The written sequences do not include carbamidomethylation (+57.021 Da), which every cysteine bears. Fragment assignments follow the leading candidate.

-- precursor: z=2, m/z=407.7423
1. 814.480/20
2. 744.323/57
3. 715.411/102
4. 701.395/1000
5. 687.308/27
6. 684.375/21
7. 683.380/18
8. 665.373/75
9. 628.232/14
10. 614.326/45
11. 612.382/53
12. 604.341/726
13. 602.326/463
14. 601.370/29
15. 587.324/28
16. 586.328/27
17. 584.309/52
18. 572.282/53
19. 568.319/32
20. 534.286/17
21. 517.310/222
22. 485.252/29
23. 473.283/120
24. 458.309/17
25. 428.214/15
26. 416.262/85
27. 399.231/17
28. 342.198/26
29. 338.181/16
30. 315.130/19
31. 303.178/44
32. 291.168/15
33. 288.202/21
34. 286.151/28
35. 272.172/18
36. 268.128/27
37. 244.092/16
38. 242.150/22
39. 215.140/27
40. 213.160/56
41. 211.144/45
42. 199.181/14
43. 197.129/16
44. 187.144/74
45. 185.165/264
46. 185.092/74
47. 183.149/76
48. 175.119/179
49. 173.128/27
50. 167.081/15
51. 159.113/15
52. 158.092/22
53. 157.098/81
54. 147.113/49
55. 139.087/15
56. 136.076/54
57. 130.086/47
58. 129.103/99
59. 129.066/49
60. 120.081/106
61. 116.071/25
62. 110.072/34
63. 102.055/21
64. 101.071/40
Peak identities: 175.119 (y1), 303.178 (y2), 416.262 (y3), 517.310 (y4), 604.341 (y5), 701.395 (y6), 211.144 (b2), 158.092 (y1-NH3), 286.151 (y2-NH3), 586.328 (y5-H2O), 683.380 (y6-H2O), 684.375 (y6-NH3), 342.198 (y6-H2O++), 183.149 (a2), 814.480 (p), 157.098 (int(PS-CO)), 167.081 (int(PS-H2O)), 185.092 (int(PS)), 187.144 (int(TL-CO)), 197.129 (int(TL-H2O)), 215.140 (int(TL)), 242.150 (int(LQ)), 101.071 (Imm-Q)
Proposed peptide: LPSTLQR (90%); else VLEGQLR (5%)
More than one sequence is compatible with the scan.
Modified residues: none; Theoretical neutral mass: 813.4709 Da; Error: -1.0 ppm; Matched intensity: 56%; Observed mass: 813.470 Da; Order not shown by the fragments: none

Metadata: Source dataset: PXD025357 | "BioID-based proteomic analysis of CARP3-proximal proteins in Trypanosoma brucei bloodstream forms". Origin (species): Trypanosoma brucei. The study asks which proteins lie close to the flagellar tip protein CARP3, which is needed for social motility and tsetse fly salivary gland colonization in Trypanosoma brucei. Conditions of this sample: material: cells; time: bloodstream form. Enzyme used for proteolysis: trypsin. The spectra were recorded on Q Exactive. Where isotope peaks gave a fragment's charge, it was converted to its singly charged m/z.